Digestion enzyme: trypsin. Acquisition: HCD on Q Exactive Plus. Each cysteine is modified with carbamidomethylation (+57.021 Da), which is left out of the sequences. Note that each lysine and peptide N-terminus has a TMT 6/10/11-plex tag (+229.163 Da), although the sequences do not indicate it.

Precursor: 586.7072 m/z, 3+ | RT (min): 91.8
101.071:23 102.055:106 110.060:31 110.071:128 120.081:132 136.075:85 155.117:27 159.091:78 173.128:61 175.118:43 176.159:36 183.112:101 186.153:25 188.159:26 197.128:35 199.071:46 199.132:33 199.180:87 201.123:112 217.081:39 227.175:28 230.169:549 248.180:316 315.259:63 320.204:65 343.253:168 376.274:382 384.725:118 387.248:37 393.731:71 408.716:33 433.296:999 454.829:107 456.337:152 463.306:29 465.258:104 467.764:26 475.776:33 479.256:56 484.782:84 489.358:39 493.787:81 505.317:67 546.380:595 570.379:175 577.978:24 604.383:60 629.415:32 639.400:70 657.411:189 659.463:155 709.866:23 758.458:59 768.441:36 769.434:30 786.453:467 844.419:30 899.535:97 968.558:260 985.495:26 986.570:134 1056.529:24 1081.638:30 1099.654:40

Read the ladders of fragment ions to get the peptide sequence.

Precursor m/z 586.7072, charge 3+, neutral mass 1757.100 Da.

The y ions, taken from the C-terminus, build up from water plus a proton (19.018):
y1 376.274: +357.256 = K(+229.16)
y2 433.296: +57.022 = G
y3 546.380: +113.084 = L/I
y4 659.463: +113.083 = L/I
Whole peptide (MH+) minus the last y ion: 1098.64 = a gap that this step does not resolve

b ladder, starting at 1.007 for a proton, read from the N-terminus:
b1 343.253: +342.246 = L/I with the terminal +229.16
b2 456.337: +113.084 = L/I
b3 570.379: +114.042 = N
b4 657.411: +87.032 = S
b5 786.453: +129.042 = perhaps E
b6 899.535: +113.082 = L/I
b7 986.570: +87.035 = S
b8 1099.654: +113.084 = L/I

So far the sequence reads LLNS[gap 129.042]LSLLLGK, with masses in place of the unread parts. Mass does not tell L from I, so L stands for either.

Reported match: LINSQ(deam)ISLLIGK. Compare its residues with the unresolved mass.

129.042 Da is Q(deam), whose residues add up to 129.043.
Calculated mass 1757.107 Da; observed 1757.100 Da.

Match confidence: 0.99
Peak assignments: 173.128 IS-CO internal; 183.112 IS-H2O internal; 199.071 SQ(deam)-H2O internal; 199.180 LL-CO internal; 201.123 IS internal; 217.081 SQ(deam) internal; 227.175 LL internal; 230.169 tag ion; 315.259 a1; 343.253 b1; 376.274 y1; 433.296 y2; 456.337 b2; 546.380 y3; 570.379 b3; 629.415 a4; 639.400 b4-H2O; 657.411 b4; 659.463 y4; 758.458 a5; 768.441 b5-H2O; 769.434 b5-NH3; 786.453 b5; 899.535 b6; 968.558 b7-H2O; 986.570 b7; 1081.638 b8-H2O; 1099.654 b8